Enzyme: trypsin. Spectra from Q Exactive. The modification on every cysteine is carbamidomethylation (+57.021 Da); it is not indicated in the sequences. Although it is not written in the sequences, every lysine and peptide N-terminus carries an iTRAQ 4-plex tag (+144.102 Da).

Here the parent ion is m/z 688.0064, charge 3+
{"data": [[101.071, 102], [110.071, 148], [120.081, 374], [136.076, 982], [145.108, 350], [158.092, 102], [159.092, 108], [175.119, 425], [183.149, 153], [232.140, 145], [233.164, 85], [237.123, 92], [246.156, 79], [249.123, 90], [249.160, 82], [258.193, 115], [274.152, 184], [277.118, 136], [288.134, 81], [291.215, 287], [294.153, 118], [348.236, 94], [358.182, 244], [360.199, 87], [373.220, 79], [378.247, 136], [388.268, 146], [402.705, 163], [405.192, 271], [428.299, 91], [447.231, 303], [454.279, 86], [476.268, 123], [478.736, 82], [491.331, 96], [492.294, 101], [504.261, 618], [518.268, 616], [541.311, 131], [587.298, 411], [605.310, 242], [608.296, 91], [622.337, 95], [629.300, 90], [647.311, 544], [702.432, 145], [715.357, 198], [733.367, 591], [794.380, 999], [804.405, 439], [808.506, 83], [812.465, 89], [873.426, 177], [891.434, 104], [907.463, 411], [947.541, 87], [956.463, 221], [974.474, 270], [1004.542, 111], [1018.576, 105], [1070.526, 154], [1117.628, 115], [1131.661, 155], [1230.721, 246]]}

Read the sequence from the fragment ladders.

The precursor sits at m/z 688.0064 with charge 3+, so the neutral mass is 2060.997 Da.

Reading the y ions from the C-terminus, with water plus a proton (19.018) as the start:
y1 175.119: +156.101 = R
y2 232.140: +57.021 = G
y3 360.199: +128.059 = Q
y4 447.231: +87.032 = S
y5 518.268: +71.037 = A
y6 647.311: +129.043 = E
y7 794.380: +147.069 = F
y8 907.463: +113.083 = L/I
y9 1070.526: +163.063 = Y
From the last y ion to the intact peptide (MH+): 991.48 = an unread stretch

b series read N-terminus first; origin at a proton (1.007):
b1 274.152: +273.145 = E with the terminal +144.10
b2 405.192: +131.040 = M
b3 504.261: +99.069 = V
b4 605.310: +101.049 = T
b5 733.367: +128.057 = Q
b6 804.405: +71.038 = A
b7 891.434: +87.029 = S

Between the cleavages of b 891.434 and y 1070.526, by the precursor mass: 101.05 = T

We match the spectrum to EMVTQASTYLFEASQGR, calculated mass 2060.996 Da. The mass differences alone cannot distinguish L from I.

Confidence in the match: 0.99
Fragment ions: immonium Q (101.071), immonium F (120.081), immonium Y (136.076), tag ion (145.108), y1-NH3 (158.092), y1 (175.119), y2 (232.140), a1 (246.156), int(FE-CO) (249.123), b1 (274.152), int(FE) (277.118), y3 (360.199), b2 (405.192), y4 (447.231), a3 (476.268), b3 (504.261), y5 (518.268), b4-H2O (587.298), b4 (605.310), y6-H2O (629.300), y6 (647.311), b5-H2O (715.357), b5 (733.367), y7 (794.380), b6 (804.405), b7-H2O (873.426), b7 (891.434), y8 (907.463), b8-H2O (974.474), y9 (1070.526)